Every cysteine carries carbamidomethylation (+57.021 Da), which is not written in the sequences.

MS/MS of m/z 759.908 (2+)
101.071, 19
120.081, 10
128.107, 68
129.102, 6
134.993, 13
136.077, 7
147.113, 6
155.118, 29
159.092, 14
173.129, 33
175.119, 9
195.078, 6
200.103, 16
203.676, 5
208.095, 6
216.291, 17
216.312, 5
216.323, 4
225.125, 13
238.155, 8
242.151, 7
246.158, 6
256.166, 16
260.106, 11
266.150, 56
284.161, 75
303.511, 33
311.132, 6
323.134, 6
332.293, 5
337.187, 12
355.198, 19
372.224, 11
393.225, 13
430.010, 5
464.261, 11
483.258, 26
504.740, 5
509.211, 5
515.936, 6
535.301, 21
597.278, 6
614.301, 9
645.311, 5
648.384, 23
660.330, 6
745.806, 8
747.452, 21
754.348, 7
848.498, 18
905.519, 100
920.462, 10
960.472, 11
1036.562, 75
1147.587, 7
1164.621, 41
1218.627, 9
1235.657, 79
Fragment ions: y1 +R 175.119, y2 +A 246.158, y3 +F 393.225, y4 +A 464.261, y5 +A 535.301, y6 +I 648.384, y7 +V 747.452, y8 +T 848.498, y9 +G 905.519, y10 +M 1036.562, y11 +Q 1164.621, y12 +A 1235.657, b2 +[Acetyl]-LQ 284.161, b3 +A 355.198, b4 +Q 483.258, b5 +M 614.301, y11-NH3 1147.587, y12-NH3 1218.627, b2-H2O 266.150, b3-H2O 337.187, a1 128.107, a2 256.166, internal QA 200.103, internal QM 260.106, imm(Q) 101.071, imm(F) 120.081
Best match: [Acetyl]-LQAQMGTVIAAFAR (confidence 75%)
Measured neutral mass: 1517.801 Da

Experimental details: The origin of the sample is Cohnella sp. Recorded for this sample: strain: 56 VKM B-36720; genome: JAZDQE000000000; material: culture supernatant (secretome); extract: in-gel tryptic digest. The peptides come from proteins digested with trypsin. Acquired on Q Exactive HF with HCD.